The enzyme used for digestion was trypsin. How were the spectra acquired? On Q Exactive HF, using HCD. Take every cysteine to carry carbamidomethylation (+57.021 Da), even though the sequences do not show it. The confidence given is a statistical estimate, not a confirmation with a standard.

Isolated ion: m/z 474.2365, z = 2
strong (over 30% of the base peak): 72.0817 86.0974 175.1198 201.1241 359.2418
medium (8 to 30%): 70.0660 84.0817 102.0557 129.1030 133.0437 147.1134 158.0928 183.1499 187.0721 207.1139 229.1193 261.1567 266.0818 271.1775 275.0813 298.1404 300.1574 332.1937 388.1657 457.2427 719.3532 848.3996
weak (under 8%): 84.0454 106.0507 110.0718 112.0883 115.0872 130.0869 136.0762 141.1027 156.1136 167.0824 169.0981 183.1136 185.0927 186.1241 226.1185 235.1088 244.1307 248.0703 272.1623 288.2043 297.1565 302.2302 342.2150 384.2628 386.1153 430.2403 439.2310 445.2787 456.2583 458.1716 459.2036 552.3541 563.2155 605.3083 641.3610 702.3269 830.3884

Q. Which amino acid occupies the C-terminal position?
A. Residue: lysine (K).

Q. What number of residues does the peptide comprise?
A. It has 8 residues.

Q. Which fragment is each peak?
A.
* 147.1134 = y1
* 261.1567 = y2
* 332.1937 = y3
* 445.2787 = y4
* 605.3083 = y5
* 719.3532 = y6
* 848.3996 = y7
* 229.1193 = b2
* 129.1030 = y1-H2O
* 130.0869 = y1-NH3
* 244.1307 = y2-NH3
* 702.3269 = y6-NH3
* 830.3884 = y7-H2O
* 201.1241 = a2
* 388.1657 = int. NCL
* 459.2036 = int. NCLA
* 72.0817 = V immonium
* 84.0454 = E-H2O immonium
* 84.0817 = K-NH3 immonium
* 86.0974 = L/I immonium
* 102.0557 = E immonium
* 133.0437 = C(cam) immonium

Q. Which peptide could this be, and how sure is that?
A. VENCLANK
How sure: 99%